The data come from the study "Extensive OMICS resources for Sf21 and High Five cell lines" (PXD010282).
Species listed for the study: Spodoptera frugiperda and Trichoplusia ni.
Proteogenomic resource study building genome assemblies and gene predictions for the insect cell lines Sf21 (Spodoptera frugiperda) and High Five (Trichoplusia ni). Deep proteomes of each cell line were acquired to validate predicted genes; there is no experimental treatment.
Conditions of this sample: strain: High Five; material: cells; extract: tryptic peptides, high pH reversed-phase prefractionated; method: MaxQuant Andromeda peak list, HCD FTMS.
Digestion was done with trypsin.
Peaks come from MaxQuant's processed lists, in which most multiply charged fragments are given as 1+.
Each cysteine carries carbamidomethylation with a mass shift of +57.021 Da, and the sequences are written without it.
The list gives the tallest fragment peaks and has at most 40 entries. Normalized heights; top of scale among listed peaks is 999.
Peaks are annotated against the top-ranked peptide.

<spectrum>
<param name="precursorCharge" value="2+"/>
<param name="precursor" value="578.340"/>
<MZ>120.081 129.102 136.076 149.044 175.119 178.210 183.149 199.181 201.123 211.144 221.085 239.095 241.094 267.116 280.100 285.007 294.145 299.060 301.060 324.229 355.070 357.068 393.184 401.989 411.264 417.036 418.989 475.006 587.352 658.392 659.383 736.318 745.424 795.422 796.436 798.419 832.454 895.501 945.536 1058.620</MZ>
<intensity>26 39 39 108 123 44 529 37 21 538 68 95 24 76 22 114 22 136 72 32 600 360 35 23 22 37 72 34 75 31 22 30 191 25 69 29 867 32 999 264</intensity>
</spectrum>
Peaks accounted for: 175.12 -> y1, 587.35 -> y5, 658.39 -> y6, 745.42 -> y7, 832.45 -> y8, 945.54 -> y9, 1058.62 -> y10, 211.14 -> b2, 324.23 -> b3, 411.26 -> b4, 183.15 -> a2, 201.12 -> int(IS)
Candidate peptides:
- PLISSAALLDR - 99%
Formula: C51H90N14O16
Explained intensity: 62%
Bond coverage: 7 of 10
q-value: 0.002
Neutral mass: 1154.665 Da
Residues whose order the peaks leave open: A7-D10